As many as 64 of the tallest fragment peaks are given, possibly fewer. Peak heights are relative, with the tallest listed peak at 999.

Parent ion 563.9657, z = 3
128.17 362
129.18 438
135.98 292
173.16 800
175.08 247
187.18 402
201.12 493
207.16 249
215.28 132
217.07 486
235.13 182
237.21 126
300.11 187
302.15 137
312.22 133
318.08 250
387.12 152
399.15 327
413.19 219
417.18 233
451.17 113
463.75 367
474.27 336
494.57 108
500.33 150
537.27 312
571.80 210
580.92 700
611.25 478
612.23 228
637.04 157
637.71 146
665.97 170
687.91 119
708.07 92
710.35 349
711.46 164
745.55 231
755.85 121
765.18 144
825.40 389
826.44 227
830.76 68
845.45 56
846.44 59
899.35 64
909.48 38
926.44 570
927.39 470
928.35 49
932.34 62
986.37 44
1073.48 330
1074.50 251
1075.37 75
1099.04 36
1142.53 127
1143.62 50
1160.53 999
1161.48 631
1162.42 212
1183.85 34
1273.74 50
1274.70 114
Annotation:
1160.53	y_10+
173.16	a_2+
580.92	y_10++
1161.48	y_10+ M+1
926.44	y_8+
201.12	b_2+
611.25	y_5+
825.40	y_7+
463.75	y_8++
710.35	y_6+
474.27	y_4+
1073.48	y_9+
399.15	b_4-H2O+
537.27	y_9++
1074.50	y_9+ M+1
175.08	y_1+
417.18	b_4+
745.55	y_13++
612.23	y_5+ M+1
826.44	y_7+ M+1
413.19	y_7++
571.80	y_10-H2O++
711.46	y_6+ M+1
387.12	y_3+
637.71	y_11++
1142.53	y_10-H2O+
687.91	y_12++
1273.74	y_11+
1143.62	y_10-H2O+ M+1
909.48	y_8-NH3+
Candidates, best first:
#1 VTDTISFTDVHSIVR	99%
PTMs: none
Formula: C74H120N20O25
Error: +1.1 ppm
Explained intensity: 63%
Bonds covered: 12 of 14
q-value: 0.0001
Precursor neutral mass: 1688.875 Da

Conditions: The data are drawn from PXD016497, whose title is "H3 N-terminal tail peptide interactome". Source organism: Xenopus laevis. Experimental condition: material: egg extract; extract: biotinylated H3.3 N-terminal tail peptide pull-down, streptavidin beads. The protease here was trypsin. For these measurements the instrument was Orbitrap Fusion and fragmentation was done by HCD. MS2 resolution: low (0.5 m/z tolerance).